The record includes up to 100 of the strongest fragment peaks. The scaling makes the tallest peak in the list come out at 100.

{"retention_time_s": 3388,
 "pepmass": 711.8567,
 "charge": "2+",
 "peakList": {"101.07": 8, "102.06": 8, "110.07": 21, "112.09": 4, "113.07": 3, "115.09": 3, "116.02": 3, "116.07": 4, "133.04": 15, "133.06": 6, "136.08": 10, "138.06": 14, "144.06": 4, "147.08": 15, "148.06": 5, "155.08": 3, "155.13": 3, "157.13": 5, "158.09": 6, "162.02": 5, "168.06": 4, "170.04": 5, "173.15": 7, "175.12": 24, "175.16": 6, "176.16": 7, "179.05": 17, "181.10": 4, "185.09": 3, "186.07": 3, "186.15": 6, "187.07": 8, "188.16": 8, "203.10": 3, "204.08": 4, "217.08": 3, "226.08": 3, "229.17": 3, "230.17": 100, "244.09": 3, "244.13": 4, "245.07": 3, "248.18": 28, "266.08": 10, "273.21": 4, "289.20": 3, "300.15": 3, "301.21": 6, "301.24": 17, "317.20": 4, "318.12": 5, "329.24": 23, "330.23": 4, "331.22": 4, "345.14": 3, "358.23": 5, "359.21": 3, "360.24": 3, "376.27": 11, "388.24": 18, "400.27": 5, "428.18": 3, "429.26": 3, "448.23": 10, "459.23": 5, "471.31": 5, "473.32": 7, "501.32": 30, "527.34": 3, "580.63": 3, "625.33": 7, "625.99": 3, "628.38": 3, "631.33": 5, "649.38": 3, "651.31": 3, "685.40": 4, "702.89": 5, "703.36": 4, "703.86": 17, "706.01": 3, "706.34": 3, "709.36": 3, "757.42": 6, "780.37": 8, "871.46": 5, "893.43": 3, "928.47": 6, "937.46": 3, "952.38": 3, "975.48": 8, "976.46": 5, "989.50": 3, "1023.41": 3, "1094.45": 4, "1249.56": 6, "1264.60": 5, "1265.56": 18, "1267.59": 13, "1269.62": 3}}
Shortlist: {"(tmt)-VAAC(cam)TQDLC(cam)R": "likely, 65%"}
Neutral mass: 1421.699 Da
Peak annotations: 230.17 -> tag ion, 175.12 -> y1, 329.24 -> b1, 301.24 -> a1, 133.04 -> imm C(cam), 448.23 -> y3, 975.48 -> b7, 101.07 -> imm Q, 158.09 -> y1-NH3, 400.27 -> b2, 318.12 -> y2-NH3, 471.31 -> b3, 631.33 -> b4, 1094.45 -> y9, 112.09 -> imm R-NH3, 952.38 -> y7

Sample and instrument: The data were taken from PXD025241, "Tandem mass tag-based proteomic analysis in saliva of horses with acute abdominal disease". The biological material was derived from Equus caballus. The sample: material: saliva; mixed conditions: acute abdominal disease and healthy horses with pooled internal standard. Protein cleavage by trypsin. Mass spectrometer: Q Exactive Plus.